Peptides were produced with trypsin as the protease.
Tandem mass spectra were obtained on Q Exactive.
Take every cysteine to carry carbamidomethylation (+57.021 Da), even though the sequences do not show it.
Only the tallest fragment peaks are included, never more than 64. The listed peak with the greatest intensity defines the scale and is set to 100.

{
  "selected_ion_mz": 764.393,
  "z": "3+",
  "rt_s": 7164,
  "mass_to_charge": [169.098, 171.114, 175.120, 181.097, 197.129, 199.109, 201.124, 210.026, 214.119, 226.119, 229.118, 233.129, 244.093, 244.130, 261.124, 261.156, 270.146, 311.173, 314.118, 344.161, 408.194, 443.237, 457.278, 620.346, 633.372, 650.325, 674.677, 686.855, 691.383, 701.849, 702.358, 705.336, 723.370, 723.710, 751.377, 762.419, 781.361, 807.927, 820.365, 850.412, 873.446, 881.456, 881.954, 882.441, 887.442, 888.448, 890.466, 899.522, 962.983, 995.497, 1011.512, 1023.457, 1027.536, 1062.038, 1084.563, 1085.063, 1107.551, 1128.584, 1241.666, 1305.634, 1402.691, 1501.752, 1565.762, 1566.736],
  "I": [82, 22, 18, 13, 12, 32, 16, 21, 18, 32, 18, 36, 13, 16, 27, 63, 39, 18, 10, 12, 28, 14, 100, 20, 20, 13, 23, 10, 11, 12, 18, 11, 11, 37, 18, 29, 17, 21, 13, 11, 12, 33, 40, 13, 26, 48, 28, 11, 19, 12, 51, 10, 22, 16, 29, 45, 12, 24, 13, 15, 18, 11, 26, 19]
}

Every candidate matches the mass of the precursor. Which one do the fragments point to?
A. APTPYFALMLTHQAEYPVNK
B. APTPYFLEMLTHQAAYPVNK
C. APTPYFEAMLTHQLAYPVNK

B - APTPYFLEMLTHQAAYPVNK.

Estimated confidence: 0.99
Fragment annotation: y_2 +NK at 261.156, y_4 +PV at 457.278, y_5 +Y at 620.346, y_6 +A at 691.383, y_7 +A at 762.419, y_9 +HQ at 1027.536, y_10 +T at 1128.584, y_11 +L at 1241.666, y_12^2 +M at 686.855, y_13 +E at 1501.752, y_13^2 at 751.377, y_14^2 +L at 807.927, y_15^2 +F at 881.456, y_16^2 +Y at 962.983, y_17^2 +P at 1011.512, y_17^3 at 674.677, y_18^2 +T at 1062.038, b_2 +AP at 169.098, b_3 +T at 270.146, y_2-NH3 at 244.130, y_8-NH3 at 873.446, PT-CO internal at 171.114, PT-H2O internal at 181.097, PV internal at 197.129, PT internal at 199.109, VN internal at 214.119, PY-CO internal at 233.129, PY internal at 261.124, PVN internal at 311.173, PYF internal at 408.194, PYFLE internal at 650.325, PYFLEM internal at 781.361, y_15^2 M+1 at 881.954